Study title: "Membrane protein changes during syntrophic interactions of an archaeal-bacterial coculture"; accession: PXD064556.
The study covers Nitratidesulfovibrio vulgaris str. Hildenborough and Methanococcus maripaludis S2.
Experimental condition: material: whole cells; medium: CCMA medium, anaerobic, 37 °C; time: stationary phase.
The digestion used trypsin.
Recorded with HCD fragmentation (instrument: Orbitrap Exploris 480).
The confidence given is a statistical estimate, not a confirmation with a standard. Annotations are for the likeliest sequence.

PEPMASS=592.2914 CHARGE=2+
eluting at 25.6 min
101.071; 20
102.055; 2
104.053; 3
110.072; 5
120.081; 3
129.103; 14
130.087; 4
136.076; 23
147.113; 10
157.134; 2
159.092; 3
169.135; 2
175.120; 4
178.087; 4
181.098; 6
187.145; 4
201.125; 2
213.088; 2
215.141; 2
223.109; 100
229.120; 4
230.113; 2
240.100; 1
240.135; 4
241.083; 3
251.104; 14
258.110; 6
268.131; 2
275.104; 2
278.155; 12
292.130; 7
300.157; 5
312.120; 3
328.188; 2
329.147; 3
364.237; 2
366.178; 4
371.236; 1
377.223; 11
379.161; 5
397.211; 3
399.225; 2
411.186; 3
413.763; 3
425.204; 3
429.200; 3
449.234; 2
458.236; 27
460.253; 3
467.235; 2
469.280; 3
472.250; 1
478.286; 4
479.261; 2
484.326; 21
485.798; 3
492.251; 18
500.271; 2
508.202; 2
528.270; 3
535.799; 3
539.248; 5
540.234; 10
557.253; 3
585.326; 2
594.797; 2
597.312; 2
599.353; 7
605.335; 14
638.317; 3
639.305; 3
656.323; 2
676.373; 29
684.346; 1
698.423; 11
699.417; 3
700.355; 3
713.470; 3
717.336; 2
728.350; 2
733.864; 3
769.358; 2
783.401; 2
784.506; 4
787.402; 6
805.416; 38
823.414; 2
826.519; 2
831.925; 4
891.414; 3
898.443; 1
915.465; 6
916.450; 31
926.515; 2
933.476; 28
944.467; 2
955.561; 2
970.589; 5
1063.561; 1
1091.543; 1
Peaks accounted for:
a2: 223.109
y7: 805.416
y8-NH3: 916.450
y6: 676.373
y8: 933.476
y8-H2O^2: 458.236
immonium Y: 136.076
immonium Q: 101.071
y4: 492.251
y1-H2O: 129.103
b2: 251.104
y5: 605.335
y2: 278.155
y3: 377.223
y1: 147.113
internal YQ: 292.130
y7-H2O: 787.402
y8-H2O: 915.465
internal QE: 258.110
b3: 379.161
internal ALD: 300.157
y1-NH3: 130.087
internal LD: 229.120
internal EALD: 429.200
immonium M: 104.053
internal QEA: 329.147
internal ALDV: 399.225
b4: 508.202
internal LD-CO: 201.125
internal QE-CO: 230.113
internal LDV: 328.188
immonium E: 102.055
internal QE-H2O: 240.100
Peptide call: SYQEALDVMK
Confidence: 99%
Modified residues: none
Calculated mass: 1182.5591 Da
Precursor error: +7.7 ppm
Matched intensity: 67%
Source protein: (5-formylfuran-3-yl)methyl phosphate synthase (mfnB, Q6LZC1)
Location: 93-102
Organism: Methanococcus maripaludis
Observed mass: 1182.568 Da
Order not fixed by the main ion series: S1-Y2